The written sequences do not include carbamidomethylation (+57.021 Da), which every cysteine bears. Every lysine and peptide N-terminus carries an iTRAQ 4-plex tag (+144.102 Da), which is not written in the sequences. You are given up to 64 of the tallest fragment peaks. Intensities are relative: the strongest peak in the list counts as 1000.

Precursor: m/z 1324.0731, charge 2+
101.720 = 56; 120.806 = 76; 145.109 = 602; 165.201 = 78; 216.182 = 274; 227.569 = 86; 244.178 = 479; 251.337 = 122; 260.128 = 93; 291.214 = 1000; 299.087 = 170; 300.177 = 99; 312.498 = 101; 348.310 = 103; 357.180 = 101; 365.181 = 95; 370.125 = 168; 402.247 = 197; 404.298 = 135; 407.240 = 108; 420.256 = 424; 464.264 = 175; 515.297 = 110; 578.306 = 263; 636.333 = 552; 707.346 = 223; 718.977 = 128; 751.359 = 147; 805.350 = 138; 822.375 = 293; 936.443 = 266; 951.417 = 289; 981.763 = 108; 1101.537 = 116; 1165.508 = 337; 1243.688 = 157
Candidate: VYGNEDEVDMWNDGQDSEEK (confident, 99%)
Theoretical neutral mass: 2646.1271 Da; Bonds covered: 13 of 19; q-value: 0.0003; Source protein: UBX domain-containing protein 11 (Ubxn11, Q9D572); Position in protein: 30-49; Organism: Mus musculus; Observed mass: 2646.132 Da; Order not shown by the fragments: V8-D9, M10-D13, G14-Q15, S17-E18
Explained peaks: whole tag = 145.109; a1+ = 216.182; b1+ = 244.178; y1+ = 291.214; y2-H2O+ = 402.247; b2+ = 407.240; y2+ = 420.256; b3+ = 464.264; b4+ = 578.306; y4+ = 636.333; b5+ = 707.346; y5+ = 751.359; b6-NH3+ = 805.350; b6+ = 822.375; y7+ = 936.443; b7+ = 951.417; b9+ = 1165.508

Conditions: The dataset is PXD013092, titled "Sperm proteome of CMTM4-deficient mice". Material from Mus musculus was analysed. Sample conditions: material: sperm; itraq mix: Cmtm4 knockout and wild type. Protein digestion was performed with trypsin. Instrument = Q Exactive.